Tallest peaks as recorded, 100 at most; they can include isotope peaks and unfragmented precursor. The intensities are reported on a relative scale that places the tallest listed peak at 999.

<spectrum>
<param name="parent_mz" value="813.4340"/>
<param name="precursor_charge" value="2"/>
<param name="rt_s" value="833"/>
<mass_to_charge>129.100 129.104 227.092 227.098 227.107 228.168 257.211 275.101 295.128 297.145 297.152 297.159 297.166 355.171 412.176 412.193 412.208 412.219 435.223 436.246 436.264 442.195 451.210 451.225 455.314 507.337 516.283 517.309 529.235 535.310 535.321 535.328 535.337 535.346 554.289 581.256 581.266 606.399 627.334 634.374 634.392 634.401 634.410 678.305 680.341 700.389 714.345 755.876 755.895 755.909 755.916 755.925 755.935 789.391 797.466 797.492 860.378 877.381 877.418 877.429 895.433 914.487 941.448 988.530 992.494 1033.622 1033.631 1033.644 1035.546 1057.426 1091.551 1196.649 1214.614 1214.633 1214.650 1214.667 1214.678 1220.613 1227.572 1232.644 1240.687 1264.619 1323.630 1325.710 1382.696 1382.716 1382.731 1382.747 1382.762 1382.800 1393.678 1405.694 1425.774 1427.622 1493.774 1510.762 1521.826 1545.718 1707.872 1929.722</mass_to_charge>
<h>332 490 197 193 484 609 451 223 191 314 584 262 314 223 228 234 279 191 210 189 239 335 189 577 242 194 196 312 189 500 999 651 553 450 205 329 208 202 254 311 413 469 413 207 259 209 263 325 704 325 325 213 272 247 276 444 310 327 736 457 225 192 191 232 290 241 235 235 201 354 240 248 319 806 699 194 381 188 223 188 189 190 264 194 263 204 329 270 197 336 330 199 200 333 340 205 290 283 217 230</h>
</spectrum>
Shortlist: {"[Gln->pyro-Glu]-QPVKVVYSSKDPAQP": 0.99}
Modifications: cyclisation to pyroglutamate on the N-terminus; Calculated mass: 1624.8461 Da; Mass error: +4.5 ppm; Bond coverage: 7 of 14; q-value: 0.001; Taxon: Homo sapiens; Order taken from the database: Q1-K4, S8-D11, P12-A13
What each peak is:
412.219	y4
992.494	y9
1091.551	y10
436.264	b4
535.321	b5
634.392	b6
797.466	b7
1214.650	b11
1382.731	b13
1510.762	b14
755.895	b14^2+
227.107	y2-NH3
297.159	y3-H2O
700.389	y13-H2O^2+
517.309	b5-H2O
1196.649	b11-H2O
1493.774	b14-NH3
606.399	a6

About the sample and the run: The sample was obtained from Homo sapiens. Conditions of this sample: run type: fraction series; strain: IHW09060; material: HLA-homozygous B lymphoblastoid cells; medium: RPMI with 15% fetal bovine serum and sodium pyruvate; extract: HLA-DQ-bound peptides (SPVL3 antibody affinity eluate); fraction: RP-HPLC fraction 19. No protease was added before measurement. Mass spectrometer: TripleTOF 5600.